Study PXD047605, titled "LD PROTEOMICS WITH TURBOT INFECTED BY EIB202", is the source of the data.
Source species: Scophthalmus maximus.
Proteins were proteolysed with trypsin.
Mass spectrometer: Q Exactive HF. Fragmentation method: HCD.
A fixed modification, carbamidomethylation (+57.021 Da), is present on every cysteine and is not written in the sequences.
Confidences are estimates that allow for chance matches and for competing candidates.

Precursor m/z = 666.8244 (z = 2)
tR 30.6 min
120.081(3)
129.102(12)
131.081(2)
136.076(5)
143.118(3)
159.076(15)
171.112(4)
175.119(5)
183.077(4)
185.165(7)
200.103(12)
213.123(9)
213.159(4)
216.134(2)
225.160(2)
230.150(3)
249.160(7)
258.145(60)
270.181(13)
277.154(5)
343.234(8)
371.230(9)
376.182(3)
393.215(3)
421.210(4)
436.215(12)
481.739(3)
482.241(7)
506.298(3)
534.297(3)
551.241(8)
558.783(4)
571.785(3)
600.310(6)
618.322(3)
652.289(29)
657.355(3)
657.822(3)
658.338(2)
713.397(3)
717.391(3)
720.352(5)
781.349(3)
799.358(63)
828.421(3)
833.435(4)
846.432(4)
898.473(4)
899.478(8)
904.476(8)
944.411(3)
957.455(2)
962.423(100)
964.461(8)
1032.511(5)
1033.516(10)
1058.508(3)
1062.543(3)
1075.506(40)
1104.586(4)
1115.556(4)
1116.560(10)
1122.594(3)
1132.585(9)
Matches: {"TGVIYFTDSSSR": "high"}
Elemental formula: C58H89N15O21; Monoisotopic mass: 1331.6357 Da; Mass error: -1.1 ppm; Intensity explained: 68%; Backbone bonds with an ion: 8 of 11; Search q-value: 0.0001; Neutral mass: 1331.634 Da; Residues whose order the peaks leave open: T1-G2
Peak assignments: {"immonium F": 120.081, "a2": 131.081, "immonium Y": 136.076, "b2": 159.076, "y1": 175.119, "internal VI-CO": 185.165, "internal VI": 213.159, "a3": 230.150, "internal IY-CO": 249.160, "b3": 258.145, "internal GVI": 270.181, "internal IY": 277.154, "a4": 343.234, "b4": 371.230, "y4": 436.215, "a5": 506.298, "b5": 534.297, "y5": 551.241, "y6": 652.289, "precursor-H2O²⁺": 657.822, "y7-H2O": 781.349, "y7": 799.358, "y8-H2O": 944.411, "y8": 962.423, "y9": 1075.506}
Looks chimeric with: TAQWEVVTENR (2+, m/z 666.83): y5 618.322, y6 717.391, y7 846.432, y8 1032.511